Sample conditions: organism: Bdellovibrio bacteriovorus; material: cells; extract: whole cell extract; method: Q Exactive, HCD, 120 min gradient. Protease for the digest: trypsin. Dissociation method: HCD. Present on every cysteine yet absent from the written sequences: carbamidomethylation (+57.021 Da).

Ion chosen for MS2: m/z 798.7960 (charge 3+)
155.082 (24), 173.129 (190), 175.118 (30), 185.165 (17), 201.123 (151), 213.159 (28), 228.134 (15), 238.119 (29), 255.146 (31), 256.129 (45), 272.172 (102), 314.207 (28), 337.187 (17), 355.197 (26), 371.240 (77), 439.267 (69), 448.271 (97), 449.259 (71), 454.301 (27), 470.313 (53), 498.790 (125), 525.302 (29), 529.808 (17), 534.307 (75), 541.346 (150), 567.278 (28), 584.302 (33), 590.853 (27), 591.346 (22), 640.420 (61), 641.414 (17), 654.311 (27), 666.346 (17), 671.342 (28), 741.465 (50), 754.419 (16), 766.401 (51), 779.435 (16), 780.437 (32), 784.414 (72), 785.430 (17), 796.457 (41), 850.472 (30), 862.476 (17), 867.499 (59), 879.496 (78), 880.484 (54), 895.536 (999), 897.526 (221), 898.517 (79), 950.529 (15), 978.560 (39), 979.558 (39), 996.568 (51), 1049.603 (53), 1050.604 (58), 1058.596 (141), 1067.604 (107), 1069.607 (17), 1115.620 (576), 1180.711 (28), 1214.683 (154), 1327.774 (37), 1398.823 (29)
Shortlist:
1. TVLNGGELLVALVGYPGTVAVVPR: near certain
Mods: none
Monoisotopic mass: 2393.3682 Da
Error: -0.9 ppm
Intensity explained: 79%
Bonds covered: 17 of 23
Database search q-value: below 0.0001
Protein match: Type I restriction-modification system, S subunit (hsdS, Q6MH62)
Location: 70-93
Taxon: Bdellovibrio bacteriovorus
Precursor neutral mass: 2393.366 Da
Stretches of unproven order: T1-V2, N4-E7, L9-V10, P16-G17
Annotation:
155.082 24 int PG
173.129 190 a2
175.118 30 y1
185.165 17 int VL-CO
201.123 151 b2
213.159 28 int VL
228.134 15 int LN
238.119 29 int PGT-H2O
255.146 31 y2-NH3
256.129 45 int PGT
272.172 102 y2
314.207 28 b3
337.187 17 unassigned
355.197 26 int PGTV
371.240 77 y3
439.267 69 y9-H2O++
448.271 97 y9++
449.259 71 unassigned
454.301 27 unassigned
470.313 53 y4
498.790 125 unassigned
525.302 29 int PGTVAV
529.808 17 y10++
534.307 75 unassigned
541.346 150 y5
567.278 28 unassigned
584.302 33 unassigned
590.853 27 unassigned
591.346 22 unassigned
640.420 61 y6
641.414 17 unassigned
654.311 27 b7-NH3
666.346 17 unassigned
671.342 28 b7
741.465 50 y7
754.419 16 unassigned
766.401 51 b8-H2O
779.435 16 unassigned
780.437 32 unassigned
784.414 72 b8
785.430 17 unassigned
796.457 41 unassigned
850.472 30 unassigned
862.476 17 unassigned
867.499 59 unassigned
879.496 78 b9-H2O
880.484 54 b9-NH3
895.536 999 y9
897.526 221 unassigned
898.517 79 unassigned
950.529 15 unassigned
978.560 39 b10-H2O
979.558 39 b10-NH3
996.568 51 b10
1049.603 53 b11-H2O
1050.604 58 b11-H2O iso1
1058.596 141 y10
1067.604 107 b11
1069.607 17 unassigned
1115.620 576 y11
1180.711 28 b12
1214.683 154 y12
1327.774 37 y13
1398.823 29 y14